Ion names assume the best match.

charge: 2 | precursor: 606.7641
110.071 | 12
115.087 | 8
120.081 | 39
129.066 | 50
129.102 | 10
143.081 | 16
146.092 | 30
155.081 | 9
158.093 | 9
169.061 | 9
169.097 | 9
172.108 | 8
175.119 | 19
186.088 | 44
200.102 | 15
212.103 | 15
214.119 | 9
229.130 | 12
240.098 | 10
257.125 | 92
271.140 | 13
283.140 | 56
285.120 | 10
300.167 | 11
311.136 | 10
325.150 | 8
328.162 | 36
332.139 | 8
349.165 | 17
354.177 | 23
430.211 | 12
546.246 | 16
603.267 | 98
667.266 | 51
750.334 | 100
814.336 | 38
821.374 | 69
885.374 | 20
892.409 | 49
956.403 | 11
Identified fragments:
  120.081 imm(F)
  129.066 b2
  158.093 y1-NH3
  175.119 y1
  229.130 a3
  240.098 b3-NH3
  257.125 b3
  271.140 int. QAA
  300.167 a4
  311.136 b4-NH3
  328.162 b4
  332.139 y2-NH3
  349.165 y2
  546.246 y4-CH4SO
  603.267 y5-CH4SO
  667.266 y5
  750.334 y6-CH4SO
  814.336 y6
  821.374 y7-CH4SO
  885.374 y7
  892.409 y8-CH4SO
  956.403 y8
Proposed sequence: AGQAAFGNM[Oxidation]C[Propionamide]R, 0.90
Share of listed intensity explained: 72% | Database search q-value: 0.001 | Observed mass: 1211.514 Da | Residues whose order the peaks leave open: A1-G2, G7-M9

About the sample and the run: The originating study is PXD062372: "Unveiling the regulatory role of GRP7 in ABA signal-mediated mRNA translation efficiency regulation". The origin of the sample is Arabidopsis thaliana. Experimental condition: material: seedlings, 3 days old; strain: Col-0; genotype: pACTIN2::FLAG-eL18y transgenic; extract: anti-FLAG immunoprecipitate; method: in-gel digest, nanoLC-MS/MS Q Exactive. Enzyme: trypsin. The fragments were produced by HCD.